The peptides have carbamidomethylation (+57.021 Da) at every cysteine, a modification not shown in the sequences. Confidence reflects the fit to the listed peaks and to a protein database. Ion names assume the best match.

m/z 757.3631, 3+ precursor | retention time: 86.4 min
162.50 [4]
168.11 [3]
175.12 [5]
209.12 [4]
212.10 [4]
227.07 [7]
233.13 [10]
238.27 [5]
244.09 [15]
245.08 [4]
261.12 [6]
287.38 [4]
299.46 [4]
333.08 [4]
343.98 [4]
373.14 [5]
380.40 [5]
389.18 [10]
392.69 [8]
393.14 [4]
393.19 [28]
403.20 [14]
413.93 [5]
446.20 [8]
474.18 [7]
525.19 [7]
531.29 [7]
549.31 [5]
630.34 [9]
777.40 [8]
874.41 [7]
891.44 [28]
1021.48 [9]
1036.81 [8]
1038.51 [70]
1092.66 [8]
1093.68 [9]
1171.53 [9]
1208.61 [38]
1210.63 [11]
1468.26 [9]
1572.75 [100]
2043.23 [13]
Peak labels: y1 = 175.12; y3 = 403.20; y5 = 630.34; y6 = 777.40; y7 = 891.44; y8 = 1038.51; y10 = 1208.61; b2 = 245.08; b3 = 373.14; b4 = 474.18; y7-NH3 = 874.41; y8-NH3 = 1021.48; b2-H2O = 227.07; internal PYQ = 389.18; internal PYQG = 446.20
Suggested sequence: (+42.01)-SDQTSLPYQGIFNFNINNR
Reliability: 0.99
Monoisotopic mass: 2269.0764 Da
Precursor mass error: -3.9 ppm
Matched intensity: 43%
From protein: MIF4G domain-containing protein (G4VTK4)
Protein positions: 2-20
Stretches of unproven order: S1-D2, S5-Q9, G10-I11, N15-I16

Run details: The sample originates from Schistosoma mansoni. Sample details: material: esophageal fragment of adult worm; time: adult, 45 days after mouse infection. Digestion protease: trypsin. Data were collected on Q Exactive HF.